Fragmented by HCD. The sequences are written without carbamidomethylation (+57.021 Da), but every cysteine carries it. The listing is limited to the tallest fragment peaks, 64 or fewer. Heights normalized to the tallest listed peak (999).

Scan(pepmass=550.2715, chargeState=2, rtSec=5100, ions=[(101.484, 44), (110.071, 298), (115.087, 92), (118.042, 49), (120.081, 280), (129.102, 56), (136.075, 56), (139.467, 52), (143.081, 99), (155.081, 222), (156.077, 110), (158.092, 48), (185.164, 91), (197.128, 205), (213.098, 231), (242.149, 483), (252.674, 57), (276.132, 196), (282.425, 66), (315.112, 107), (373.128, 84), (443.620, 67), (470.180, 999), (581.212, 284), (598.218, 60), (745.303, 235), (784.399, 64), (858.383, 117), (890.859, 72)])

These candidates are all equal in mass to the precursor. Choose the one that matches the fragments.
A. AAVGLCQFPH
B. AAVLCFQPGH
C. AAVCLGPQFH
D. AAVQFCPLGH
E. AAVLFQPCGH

(E)

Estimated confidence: confident
Fragment assignments: 110.071 is imm H, 115.087 is a2, 120.081 is imm F, 143.081 is b2, 156.077 is y1, 213.098 is y2, 242.149 is b3, 276.132 is internal FQ, 315.112 is internal PCG, 373.128 is y3, 470.180 is y4, 581.212 is y5-NH3, 745.303 is y6, 858.383 is y7